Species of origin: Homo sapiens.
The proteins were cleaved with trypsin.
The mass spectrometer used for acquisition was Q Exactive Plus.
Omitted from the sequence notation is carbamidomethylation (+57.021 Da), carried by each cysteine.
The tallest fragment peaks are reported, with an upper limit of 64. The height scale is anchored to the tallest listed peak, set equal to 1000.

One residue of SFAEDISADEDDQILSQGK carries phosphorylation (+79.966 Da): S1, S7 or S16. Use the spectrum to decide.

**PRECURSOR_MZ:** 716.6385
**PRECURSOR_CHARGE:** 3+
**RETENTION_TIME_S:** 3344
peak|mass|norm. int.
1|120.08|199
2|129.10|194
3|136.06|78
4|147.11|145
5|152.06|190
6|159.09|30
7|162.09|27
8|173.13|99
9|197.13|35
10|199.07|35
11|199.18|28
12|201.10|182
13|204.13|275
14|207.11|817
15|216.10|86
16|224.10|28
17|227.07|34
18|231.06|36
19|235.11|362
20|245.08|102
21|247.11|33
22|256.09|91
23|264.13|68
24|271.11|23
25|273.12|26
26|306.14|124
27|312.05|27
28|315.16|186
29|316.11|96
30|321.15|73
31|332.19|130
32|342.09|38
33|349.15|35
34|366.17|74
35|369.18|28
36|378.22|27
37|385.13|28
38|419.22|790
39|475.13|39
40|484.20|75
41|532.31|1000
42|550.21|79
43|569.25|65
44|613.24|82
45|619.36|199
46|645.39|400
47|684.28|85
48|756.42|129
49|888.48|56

S7 carries the modification: SFAEDIS(ph)ADEDDQILSQGK. Evidence: b2 at 235.11, b3 at 306.14 and b5 at 550.21. Fits S7. Does not fit S1. Ion evidence (y4 at 419.22, y5 at 532.31 and y6 at 645.39) fits S7, not S16.

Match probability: 0.99
Marked peaks: 120.08 immonium F; 129.10 y1-H2O; 147.11 y1; 204.13 y2; 207.11 a2; 216.10 internal-SQ; 227.07 internal-ED-H2O; 231.06 internal-DD; 235.11 b2; 245.08 internal-ED; 273.12 internal-SQG; 306.14 b3; 315.16 y3-NH3; 316.11 internal-AED; 332.19 y3; 378.22 y7-H2O++; 419.22 y4; 475.13 internal-DEDD; 532.31 y5; 550.21 b5; 645.39 y6; 756.42 y7-NH3; 888.48 y8